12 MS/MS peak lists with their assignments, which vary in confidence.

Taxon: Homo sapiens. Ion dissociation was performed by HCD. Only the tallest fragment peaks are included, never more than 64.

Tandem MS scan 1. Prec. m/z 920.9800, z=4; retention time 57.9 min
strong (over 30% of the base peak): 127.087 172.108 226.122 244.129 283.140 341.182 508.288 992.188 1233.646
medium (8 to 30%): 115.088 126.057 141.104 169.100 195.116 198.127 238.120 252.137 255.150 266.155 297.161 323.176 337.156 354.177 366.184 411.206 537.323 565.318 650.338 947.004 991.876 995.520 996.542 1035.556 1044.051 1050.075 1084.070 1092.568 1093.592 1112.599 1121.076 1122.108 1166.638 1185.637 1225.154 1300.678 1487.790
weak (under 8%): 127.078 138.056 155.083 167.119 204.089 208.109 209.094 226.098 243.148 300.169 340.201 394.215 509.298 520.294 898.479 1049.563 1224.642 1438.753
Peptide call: NPQQPQAPPAGKPQGPPPPPQGGRPPRPAQGQQPPQ as its M+1 isotope
Reliability: 80%
Precursor neutral mass: 3679.891 Da (M+1 peak)
Peak labels:
y(2) 244.129
int(GPP) 252.137
int(PQG) 283.140
y(3) 341.182
int(PQQ) 354.177
y(17)^2 898.479
y(18)^2 947.004
y(19)^2 995.520
y(30)^3 996.542
y(20)^2 1044.051
b(22)^2 1084.070
y(21)^2 1092.568
y(22)^2 1121.076
y(24)^2 1233.646
y(12) 1300.678

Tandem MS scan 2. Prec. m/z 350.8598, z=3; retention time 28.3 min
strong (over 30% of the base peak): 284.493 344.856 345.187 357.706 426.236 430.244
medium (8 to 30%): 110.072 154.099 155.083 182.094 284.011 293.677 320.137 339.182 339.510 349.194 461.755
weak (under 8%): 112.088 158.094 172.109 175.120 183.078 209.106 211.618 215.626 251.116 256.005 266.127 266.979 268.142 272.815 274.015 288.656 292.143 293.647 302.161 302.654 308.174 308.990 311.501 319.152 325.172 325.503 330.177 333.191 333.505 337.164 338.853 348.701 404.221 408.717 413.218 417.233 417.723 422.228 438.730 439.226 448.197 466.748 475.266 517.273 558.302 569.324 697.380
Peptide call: QAHQRPGTR
Reliability: 99%
Precursor neutral mass: 1049.558 Da
Peak labels:
H immonium 110.072
R-17 immonium 112.088
int(PG) 155.083
y(1)-17 158.094
a(2) 172.109
y(1) 175.120
b(2)-18 182.094
b(2)-17 183.078
int(AH) 209.106
y(4)^2 215.626
int(HQ) 266.127
y(7)^3 284.493
y(5)^2 293.677
b(5)-18^2 302.161
b(5)-17^2 302.654
y(8)^3 308.174
b(3)-18 319.152
b(3)-17 320.137
y(3) 333.191
b(3) 337.164
prec-18^3 344.856
prec-17^3 345.187
y(6)-18^2 348.701
y(6)-17^2 349.194
y(6)^2 357.706
y(4)-17 413.218
y(7)-18^2 417.233
y(7)-17^2 417.723
int(HQR) 422.228
y(7)^2 426.236
y(4) 430.244
b(8)^2 438.730
b(4)-17 448.197
y(8)^2 461.755
y(5)-17 569.324
y(6)-17 697.380

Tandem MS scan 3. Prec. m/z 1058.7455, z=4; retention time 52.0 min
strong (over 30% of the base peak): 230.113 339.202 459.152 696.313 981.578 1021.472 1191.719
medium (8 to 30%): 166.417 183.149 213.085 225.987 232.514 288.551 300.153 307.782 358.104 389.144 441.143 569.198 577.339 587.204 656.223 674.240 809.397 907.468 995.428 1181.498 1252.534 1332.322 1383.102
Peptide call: C[+57.0215]DVTQSQPLGAVPLPPADC[+57.0215]VLSTLC[+57.0215]LDAAC[+57.0215]PDLPTYC[+57.0215]R as its M+1 isotope
Reliability: 40%
Alternative assignments: C[+57.0215]DVTQ[+0.9840]SQPLGAVPLPPADC[+57.0215]VLSTLC[+57.0215]LDAAC[+57.0215]PDLPTYC[+57.0215]R (confidence 10%); C[+57.0215]DVTQSQ[+0.9840]PLGAVPLPPADC[+57.0215]VLSTLC[+57.0215]LDAAC[+57.0215]PDLPTYC[+57.0215]R (confidence 5%)
Precursor neutral mass: 4230.953 Da (M+1 peak)
Peak labels (best match):
int(LDA) 300.153
int(QPL) 339.202
int(C[+57.0215]LD) 389.144
b(5)-17 587.204
b(6)-17 674.240
y(5) 696.313
y(6) 809.397
y(8) 1021.472
y(9) 1181.498
y(10) 1252.534
y(24)^2 1383.102

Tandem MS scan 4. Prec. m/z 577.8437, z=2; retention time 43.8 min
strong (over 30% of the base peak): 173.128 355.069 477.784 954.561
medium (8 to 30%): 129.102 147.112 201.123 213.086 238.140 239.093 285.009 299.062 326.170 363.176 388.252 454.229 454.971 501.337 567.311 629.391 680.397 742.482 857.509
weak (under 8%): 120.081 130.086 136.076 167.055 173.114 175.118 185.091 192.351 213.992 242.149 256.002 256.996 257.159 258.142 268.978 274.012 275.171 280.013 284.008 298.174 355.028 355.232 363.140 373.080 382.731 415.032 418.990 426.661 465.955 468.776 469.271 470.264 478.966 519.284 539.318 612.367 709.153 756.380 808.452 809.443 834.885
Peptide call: SLPDIQLLQK
Reliability: 99%
Precursor neutral mass: 1153.673 Da
Peak labels:
y(1)-18 129.102
y(1)-17 130.086
y(1) 147.112
a(2) 173.128
int(PD-28) 185.091
b(2) 201.123
int(PD) 213.086
int(IQ) 242.149
y(2)-18 257.159
y(2)-17 258.142
y(2) 275.171
b(3) 298.174
int(LPD) 326.170
int(IQL) 355.232
y(3) 388.252
int(PDIQ) 454.229
y(8)-18^2 468.776
y(8)-17^2 469.271
y(8)^2 477.784
y(4) 501.337
int(PDIQL) 567.311
y(5)-17 612.367
y(5) 629.391
int(PDIQLL) 680.397
y(6) 742.482
y(7) 857.509
y(8) 954.561

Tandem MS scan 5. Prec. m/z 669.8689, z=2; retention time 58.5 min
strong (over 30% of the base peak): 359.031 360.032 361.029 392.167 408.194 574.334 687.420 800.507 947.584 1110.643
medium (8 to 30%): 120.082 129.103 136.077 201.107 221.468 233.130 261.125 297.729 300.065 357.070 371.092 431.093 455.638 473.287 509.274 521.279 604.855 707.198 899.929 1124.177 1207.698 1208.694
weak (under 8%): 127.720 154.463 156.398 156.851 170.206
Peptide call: MPYFLLTQAVR
Reliability: 99%
Precursor neutral mass: 1337.723 Da
Peak labels:
F immonium 120.082
Y immonium 136.077
a(2) 201.107
int(PY-28) 233.130
int(PY) 261.125
b(3) 392.167
int(PYF) 408.194
y(4) 473.287
int(PYFL) 521.279
y(5) 574.334
y(6) 687.420
y(7) 800.507
y(8) 947.584
y(9) 1110.643
y(10) 1207.698
y(10) 13C 1208.694

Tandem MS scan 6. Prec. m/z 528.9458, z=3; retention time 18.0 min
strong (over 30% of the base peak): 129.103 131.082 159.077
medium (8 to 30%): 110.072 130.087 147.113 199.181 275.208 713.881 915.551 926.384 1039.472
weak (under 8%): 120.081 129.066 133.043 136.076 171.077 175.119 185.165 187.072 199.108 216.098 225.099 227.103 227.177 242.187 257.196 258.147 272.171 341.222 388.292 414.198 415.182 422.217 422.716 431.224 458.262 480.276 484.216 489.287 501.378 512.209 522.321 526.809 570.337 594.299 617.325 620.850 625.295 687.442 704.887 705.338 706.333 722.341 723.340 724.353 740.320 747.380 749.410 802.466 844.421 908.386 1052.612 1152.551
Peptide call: SAGETSHLDGEILKK
Reliability: 99%
Precursor neutral mass: 1583.816 Da
Peak labels:
H immonium 110.072
int(AG) 129.066
y(1)-18 129.103
y(1)-17 130.087
a(2) 131.082
y(1) 147.113
b(2) 159.077
int(GE) 187.072
int(IL-28) 199.181
b(3) 216.098
int(SH) 225.099
int(IL) 227.177
int(LK) 242.187
y(2)-18 257.196
y(2) 275.208
y(3) 388.292
int(LDGE) 415.182
y(4) 501.378
y(9)^2 526.809
y(11)^2 620.850
y(6) 687.442
y(13)^2 713.881
y(7) 802.466
y(8) 915.551
y(9) 1052.612

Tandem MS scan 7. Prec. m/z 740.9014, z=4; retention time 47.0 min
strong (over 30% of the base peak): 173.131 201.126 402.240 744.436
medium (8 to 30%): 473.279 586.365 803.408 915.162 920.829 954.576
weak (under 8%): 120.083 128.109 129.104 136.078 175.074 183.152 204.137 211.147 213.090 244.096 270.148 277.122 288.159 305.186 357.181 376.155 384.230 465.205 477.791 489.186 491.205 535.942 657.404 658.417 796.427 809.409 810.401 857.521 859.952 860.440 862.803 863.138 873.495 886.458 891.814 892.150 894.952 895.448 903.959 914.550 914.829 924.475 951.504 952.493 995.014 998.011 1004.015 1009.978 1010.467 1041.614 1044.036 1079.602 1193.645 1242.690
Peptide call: FKEEDGLRMRKTVQSNSPISALAPTGK
Reliability: 90%
Precursor neutral mass: 2959.576 Da
Peak labels:
F immonium 120.083
y(1)-18 129.104
y(2) 204.137
int(APT) 270.148
y(3)-17 288.159
y(3) 305.186
y(4)-18 384.230
y(4) 402.240
y(5) 473.279
y(10)^2 477.791
y(6) 586.365
y(7) 657.404
y(8) 744.436
y(9) 857.521
b(16)-18^2 951.504
y(10) 954.576
b(17)-18^2 995.014
b(17)^2 1004.015
y(11) 1041.614
b(18)-17^2 1044.036
y(13) 1242.690

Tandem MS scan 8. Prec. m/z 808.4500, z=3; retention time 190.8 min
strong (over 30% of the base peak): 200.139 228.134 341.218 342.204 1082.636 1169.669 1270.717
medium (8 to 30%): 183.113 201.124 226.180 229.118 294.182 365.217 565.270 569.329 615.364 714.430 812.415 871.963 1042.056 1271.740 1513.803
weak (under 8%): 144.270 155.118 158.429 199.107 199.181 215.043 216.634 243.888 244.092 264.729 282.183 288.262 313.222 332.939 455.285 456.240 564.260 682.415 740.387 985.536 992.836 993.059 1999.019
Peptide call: NLLLDIVQDQTSPASLVHLAFK as its M+1 isotope
Reliability: 60%
Alternative assignments: NLLLDIVQ[+0.9840]DQTSPASLVHLAFK (confidence 30%)
Deamidation and a 13C precursor both add about 1 Da.
Precursor neutral mass: 2422.328 Da (M+1 peak)
Peak labels (best match):
y(3)^2 183.113
a(2) 200.139
int(SL) 201.124
b(2) 228.134
int(LD) 229.118
int(QD) 244.092
y(2) 294.182
a(3) 313.222
b(3) 341.218
int(LLD) 342.204
y(3) 365.217
int(LLLD) 455.285
b(5) 569.329
y(5) 615.364
b(6) 682.415
y(6) 714.430
y(10) 1082.636
y(11) 1169.669
y(12) 1270.717
y(14) 1513.803

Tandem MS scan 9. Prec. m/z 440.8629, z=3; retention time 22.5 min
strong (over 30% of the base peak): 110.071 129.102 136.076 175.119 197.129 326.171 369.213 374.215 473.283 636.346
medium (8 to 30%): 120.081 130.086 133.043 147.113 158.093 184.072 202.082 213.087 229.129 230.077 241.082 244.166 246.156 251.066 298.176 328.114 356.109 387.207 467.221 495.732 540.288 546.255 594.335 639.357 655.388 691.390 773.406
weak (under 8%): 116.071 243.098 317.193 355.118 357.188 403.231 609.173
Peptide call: NDTGC[+57.0215]HYVGAAR
Reliability: 99%
Precursor neutral mass: 1319.567 Da
Peak labels:
H immonium 110.071
C(cam) immonium 133.043
Y immonium 136.076
y(1)-17 158.093
y(1) 175.119
a(2) 202.082
y(2)-17 229.129
b(2) 230.077
y(2) 246.156
y(3) 317.193
int(GC[+57.0215]H) 355.118
y(4)-17 357.188
y(4) 374.215
y(7)^2 387.207
y(8)^2 467.221
y(5) 473.283
y(9)^2 495.732
y(10)^2 546.255
y(6) 636.346
y(7) 773.406

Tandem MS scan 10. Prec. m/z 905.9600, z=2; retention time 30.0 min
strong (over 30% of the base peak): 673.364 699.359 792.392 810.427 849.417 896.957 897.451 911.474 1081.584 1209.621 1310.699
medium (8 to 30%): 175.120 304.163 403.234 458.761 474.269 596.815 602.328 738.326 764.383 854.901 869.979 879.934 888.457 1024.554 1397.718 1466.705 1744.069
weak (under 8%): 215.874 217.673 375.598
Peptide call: INGESTQGLTHAQAVER
Reliability: 99%
Precursor neutral mass: 1809.905 Da
Peak labels:
y(1) 175.120
y(2) 304.163
y(3) 403.234
y(4) 474.269
y(11)-17^2 596.815
y(5) 602.328
y(6) 673.364
y(13)^2 699.359
y(15)^2 792.392
y(7) 810.427
y(16)^2 849.417
prec-18^2 896.957
prec-17^2 897.451
y(8) 911.474
y(9) 1024.554
y(10) 1081.584
y(11) 1209.621
y(12) 1310.699
y(13) 1397.718

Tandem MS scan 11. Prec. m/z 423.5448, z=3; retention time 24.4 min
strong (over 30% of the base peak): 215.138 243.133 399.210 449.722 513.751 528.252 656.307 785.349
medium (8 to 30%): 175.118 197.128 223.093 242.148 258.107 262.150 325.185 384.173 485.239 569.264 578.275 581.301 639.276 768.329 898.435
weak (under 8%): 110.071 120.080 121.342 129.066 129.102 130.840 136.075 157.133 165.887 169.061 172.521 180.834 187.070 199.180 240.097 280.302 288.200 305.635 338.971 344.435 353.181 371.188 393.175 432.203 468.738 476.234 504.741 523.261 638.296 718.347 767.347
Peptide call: LEGALEQEHSR
Reliability: 99%
Precursor neutral mass: 1267.613 Da
Peak labels:
H immonium 110.071
int(GA) 129.066
int(EG-18) 169.061
y(1) 175.118
int(EG) 187.070
a(2) 215.138
int(EQ-18) 240.097
int(GAL) 242.148
b(2) 243.133
int(EQ) 258.107
y(2) 262.150
b(4)-18 353.181
b(4) 371.188
y(6)-18^2 384.173
y(6)^2 393.175
y(3) 399.210
y(7)^2 449.722
y(8)-18^2 476.234
y(8)^2 485.239
y(9)-18^2 504.741
y(9)^2 513.751
y(4) 528.252
y(10)-18^2 569.264
y(10)^2 578.275
y(5)-18 638.296
y(5)-17 639.276
y(5) 656.307
y(6)-18 767.347
y(6)-17 768.329
y(6) 785.349
y(7) 898.435

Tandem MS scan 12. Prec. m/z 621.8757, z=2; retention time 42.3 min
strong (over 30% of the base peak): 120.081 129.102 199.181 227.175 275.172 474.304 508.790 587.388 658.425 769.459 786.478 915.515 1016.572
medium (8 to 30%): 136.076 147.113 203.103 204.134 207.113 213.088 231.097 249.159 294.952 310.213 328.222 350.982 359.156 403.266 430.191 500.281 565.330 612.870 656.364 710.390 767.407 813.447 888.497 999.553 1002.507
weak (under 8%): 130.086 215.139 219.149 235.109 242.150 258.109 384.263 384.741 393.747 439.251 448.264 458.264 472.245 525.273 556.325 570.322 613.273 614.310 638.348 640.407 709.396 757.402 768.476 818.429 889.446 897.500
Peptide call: LLTEQALAKAGK
Reliability: 99%
Precursor neutral mass: 1241.737 Da
Peak labels:
y(1)-18 129.102
y(1)-17 130.086
y(1) 147.113
a(2) 199.181
int(TE-28) 203.103
y(2) 204.134
int(TE-18) 213.088
int(LT) 215.139
b(2) 227.175
int(TE) 231.097
int(EQ) 258.109
y(3) 275.172
b(3)-18 310.213
b(3) 328.222
int(TEQ) 359.156
int(ALAK) 384.263
y(8)^2 393.747
y(4) 403.266
int(TEQA) 430.191
b(4)-18 439.251
y(9)^2 458.264
y(5) 474.304
y(10)-17^2 500.281
y(10)^2 508.790
y(11)-18^2 556.325
y(11)^2 565.330
y(6) 587.388
prec-18^2 612.870
b(6)-18 638.348
b(6) 656.364
y(7) 658.425
y(8) 786.478
y(10)-17 999.553
y(10) 1016.572